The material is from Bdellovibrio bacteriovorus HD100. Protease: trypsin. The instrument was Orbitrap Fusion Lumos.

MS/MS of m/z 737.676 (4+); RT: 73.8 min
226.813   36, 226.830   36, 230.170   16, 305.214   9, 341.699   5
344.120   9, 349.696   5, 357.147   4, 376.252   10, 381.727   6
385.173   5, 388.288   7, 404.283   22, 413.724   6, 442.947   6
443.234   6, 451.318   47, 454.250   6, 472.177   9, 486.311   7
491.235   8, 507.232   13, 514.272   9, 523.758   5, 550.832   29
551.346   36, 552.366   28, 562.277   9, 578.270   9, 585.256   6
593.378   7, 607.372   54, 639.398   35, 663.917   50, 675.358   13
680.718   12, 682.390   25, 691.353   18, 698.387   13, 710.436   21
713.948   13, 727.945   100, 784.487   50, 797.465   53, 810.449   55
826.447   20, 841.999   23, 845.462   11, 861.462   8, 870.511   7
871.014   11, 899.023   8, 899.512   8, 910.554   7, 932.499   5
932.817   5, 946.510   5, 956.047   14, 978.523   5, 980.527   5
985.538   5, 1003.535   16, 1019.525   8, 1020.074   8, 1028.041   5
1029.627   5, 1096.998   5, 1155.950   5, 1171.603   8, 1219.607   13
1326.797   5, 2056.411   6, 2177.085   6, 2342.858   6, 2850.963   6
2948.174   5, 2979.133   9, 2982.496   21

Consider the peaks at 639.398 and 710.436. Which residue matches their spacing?
Peak-to-peak difference 71.038; matches alanine (A), residue mass 71.037.

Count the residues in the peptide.
It has 19 residues.

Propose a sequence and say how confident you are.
{"[TMTpro]-AYK[TMTpro]EILQINGGNQLSASTK[TMTpro]": "very likely"}

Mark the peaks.
y(1): 451.318
y(2): 552.366
y(3): 639.398
y(4): 710.436
y(5): 797.465
y(6): 910.554
b(1): 376.252
b(3)(2+): 486.311
b(4)(2+): 550.832
b(5)(2+): 607.372
b(6)(2+): 663.917
b(7)(2+): 727.945
b(8)(2+): 784.487
y(16)-17(2+): 980.527
intact tag: 305.214
Another precursor seems to contribute: [TMTpro]-VFM[Oxidation]QPASEGTGIIAGGAMR, 3+, precursor 738.38. Ions: y(5) 491.235, b(2) 551.346, y(6) 562.277, y(7) 675.358, b(3) 698.387, b(4) 826.447, y(9) 845.462, y(10) 946.510, y(11) 1003.535, y(13) 1219.607